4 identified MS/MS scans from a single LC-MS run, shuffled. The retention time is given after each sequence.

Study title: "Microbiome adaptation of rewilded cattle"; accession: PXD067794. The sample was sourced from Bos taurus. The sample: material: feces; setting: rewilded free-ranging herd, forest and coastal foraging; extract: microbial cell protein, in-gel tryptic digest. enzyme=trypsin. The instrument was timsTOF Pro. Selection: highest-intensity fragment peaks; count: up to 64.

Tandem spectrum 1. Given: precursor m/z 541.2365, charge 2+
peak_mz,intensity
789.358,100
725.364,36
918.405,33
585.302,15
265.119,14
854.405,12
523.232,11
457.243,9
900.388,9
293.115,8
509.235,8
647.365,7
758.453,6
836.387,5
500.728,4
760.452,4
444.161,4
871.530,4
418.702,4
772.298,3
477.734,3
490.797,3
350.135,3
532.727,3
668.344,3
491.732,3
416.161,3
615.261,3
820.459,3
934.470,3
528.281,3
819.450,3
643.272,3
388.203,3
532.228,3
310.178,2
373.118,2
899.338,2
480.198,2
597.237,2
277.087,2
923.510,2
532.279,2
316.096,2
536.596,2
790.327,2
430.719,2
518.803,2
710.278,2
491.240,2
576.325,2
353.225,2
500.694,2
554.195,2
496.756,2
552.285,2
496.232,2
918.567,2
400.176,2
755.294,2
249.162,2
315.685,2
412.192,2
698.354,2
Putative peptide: YEGM[+15.9949]GAFYK (confident, 99%)
Matched peaks: 265.119 -> a2; 293.115 -> b2; 310.178 -> y2; 350.135 -> b3; 457.243 -> y3; 509.235 -> precursor-CH4SO^2; 528.281 -> y4; 532.228 -> precursor-H2O^2; 532.727 -> precursor-NH3^2; 554.195 -> b5; 585.302 -> y5; 668.344 -> y6-CH4SO; 725.364 -> y7-CH4SO; 772.298 -> b7; 789.358 -> y7; 854.405 -> y8-CH4SO; 900.388 -> y8-H2O; 918.405 -> y8
tR = 19.4 min

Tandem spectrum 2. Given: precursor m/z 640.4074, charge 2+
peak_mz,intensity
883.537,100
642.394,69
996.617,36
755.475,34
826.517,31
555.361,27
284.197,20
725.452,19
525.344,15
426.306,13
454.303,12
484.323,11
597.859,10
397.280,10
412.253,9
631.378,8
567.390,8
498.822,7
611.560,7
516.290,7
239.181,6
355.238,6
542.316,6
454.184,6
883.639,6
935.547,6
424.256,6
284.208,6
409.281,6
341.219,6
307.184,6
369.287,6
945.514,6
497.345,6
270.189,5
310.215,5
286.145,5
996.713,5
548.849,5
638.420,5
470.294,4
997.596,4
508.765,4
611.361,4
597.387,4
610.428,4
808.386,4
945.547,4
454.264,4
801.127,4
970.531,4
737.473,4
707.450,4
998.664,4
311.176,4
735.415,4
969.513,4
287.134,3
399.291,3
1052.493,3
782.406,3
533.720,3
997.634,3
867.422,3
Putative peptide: ALVLGALSAPLVR (confident, 99%)
Matched peaks: 284.197 -> b3; 341.219 -> internal VLGA; 369.287 -> a4; 397.280 -> b4; 426.306 -> a5; 454.303 -> b5; 484.323 -> y4; 497.345 -> a6; 525.344 -> b6; 555.361 -> y5; 610.428 -> a7; 638.420 -> b7; 642.394 -> y6; 707.450 -> b8-H2O; 725.452 -> b8; 737.473 -> y7-H2O; 755.475 -> y7; 826.517 -> y8; 883.537 -> y9; 996.617 -> y10
tR = 65.9 min

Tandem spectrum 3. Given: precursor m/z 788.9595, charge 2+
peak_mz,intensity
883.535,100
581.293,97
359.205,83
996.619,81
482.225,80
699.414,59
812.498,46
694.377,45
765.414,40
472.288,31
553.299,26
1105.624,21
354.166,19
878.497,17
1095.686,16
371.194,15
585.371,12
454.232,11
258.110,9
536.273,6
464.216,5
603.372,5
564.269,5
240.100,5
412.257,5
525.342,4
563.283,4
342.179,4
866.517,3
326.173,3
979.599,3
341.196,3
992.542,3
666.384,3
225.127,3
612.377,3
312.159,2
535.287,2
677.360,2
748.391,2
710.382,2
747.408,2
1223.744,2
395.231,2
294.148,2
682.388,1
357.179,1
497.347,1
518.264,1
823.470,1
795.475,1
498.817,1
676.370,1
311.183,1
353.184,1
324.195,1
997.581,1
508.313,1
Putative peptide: [-17.0265]-QLEQVIAINLLPSR (confident, 99%)
Matched peaks: 258.110 -> internal EQ; 326.173 -> a3; 341.196 -> y3-H2O; 342.179 -> y3-NH3; 353.184 -> internal LEQ-H2O; 354.166 -> b3; 357.179 -> internal EQV; 359.205 -> y3; 371.194 -> internal LEQ; 412.257 -> internal QVIA; 454.232 -> a4; 464.216 -> b4-H2O; 472.288 -> y4; 482.225 -> b4; 498.817 -> y9^2; 553.299 -> a5; 563.283 -> b5-H2O; 564.269 -> b5-NH3; 581.293 -> b5; 585.371 -> y5; 603.372 -> y11-H2O^2; 612.377 -> y11^2; 666.384 -> a6; 676.370 -> b6-H2O; 682.388 -> y6-NH3; 694.377 -> b6; 699.414 -> y6; 747.408 -> b7-H2O; 748.391 -> b7-NH3; 765.414 -> b7; 795.475 -> y7-NH3; 812.498 -> y7; 866.517 -> y8-NH3; 878.497 -> b8; 883.535 -> y8; 979.599 -> y9-NH3; 992.542 -> b9; 996.619 -> y9; 1095.686 -> y10; 1105.624 -> b10; 1223.744 -> y11
tR = 80.8 min

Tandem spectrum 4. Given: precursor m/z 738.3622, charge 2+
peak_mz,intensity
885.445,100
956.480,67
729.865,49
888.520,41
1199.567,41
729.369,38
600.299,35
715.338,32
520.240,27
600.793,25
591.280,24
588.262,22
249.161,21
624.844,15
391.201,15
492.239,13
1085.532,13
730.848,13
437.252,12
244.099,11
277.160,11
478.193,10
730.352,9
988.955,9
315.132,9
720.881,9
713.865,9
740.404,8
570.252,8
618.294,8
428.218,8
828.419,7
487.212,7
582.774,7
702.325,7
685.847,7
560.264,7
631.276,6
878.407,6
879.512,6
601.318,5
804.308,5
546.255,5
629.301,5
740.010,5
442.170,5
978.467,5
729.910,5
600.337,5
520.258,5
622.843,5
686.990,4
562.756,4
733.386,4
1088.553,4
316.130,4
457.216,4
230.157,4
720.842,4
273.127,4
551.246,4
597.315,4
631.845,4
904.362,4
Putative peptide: YINEAGLDYYVR (confident, 99%)
Matched peaks: 249.161 -> a2; 277.160 -> b2; 315.132 -> internal NEA; 391.201 -> b3; 437.252 -> y3; 520.240 -> b4; 591.280 -> b5; 600.299 -> y10^2; 631.276 -> b6-NH3; 715.338 -> y5; 729.369 -> precursor-H2O^2; 729.865 -> precursor-H2O^2 M+1; 828.419 -> y6; 885.445 -> y7; 956.480 -> y8; 1085.532 -> y9; 1199.567 -> y10
tR = 44.6 min